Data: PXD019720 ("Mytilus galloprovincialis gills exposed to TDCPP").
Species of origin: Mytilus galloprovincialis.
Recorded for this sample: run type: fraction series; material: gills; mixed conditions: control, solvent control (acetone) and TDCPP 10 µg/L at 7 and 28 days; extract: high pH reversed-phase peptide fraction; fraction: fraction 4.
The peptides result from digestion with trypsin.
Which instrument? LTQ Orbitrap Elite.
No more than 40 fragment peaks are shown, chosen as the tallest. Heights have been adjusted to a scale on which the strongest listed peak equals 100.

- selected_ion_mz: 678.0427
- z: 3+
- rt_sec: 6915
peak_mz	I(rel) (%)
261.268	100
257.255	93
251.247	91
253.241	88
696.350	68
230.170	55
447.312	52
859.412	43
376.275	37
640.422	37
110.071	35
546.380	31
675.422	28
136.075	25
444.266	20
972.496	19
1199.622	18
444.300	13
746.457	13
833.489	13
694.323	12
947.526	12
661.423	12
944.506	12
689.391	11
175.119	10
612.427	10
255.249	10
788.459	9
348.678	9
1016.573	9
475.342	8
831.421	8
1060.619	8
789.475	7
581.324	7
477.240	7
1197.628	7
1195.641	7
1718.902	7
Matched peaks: imm. H 110.07; imm. Y 136.08; cleaved tag 230.17; b4 2+ 348.68; y1 376.28; b2 444.27; y2 447.31; y3 546.38; b3 581.32; y4 675.42; b4 696.35; y5 746.46; a5 831.42; y6 833.49; b5 859.41; a6 944.51; y7 947.53; b6 972.50; y8 1060.62; b8 1199.62
Proposed sequence: (+229.16)-VDHDYILNSAEVAK(+229.16) (prob. 99%)
Mods: a TMT 6/10/11-plex tag on the N-terminus and a TMT 6/10/11-plex tag on K14
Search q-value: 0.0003
Source protein: Protein HTATIP2 (MGAL_10B054759, A0A8B6GB52)
Location: 96-109
Protein's organism: Mytilus galloprovincialis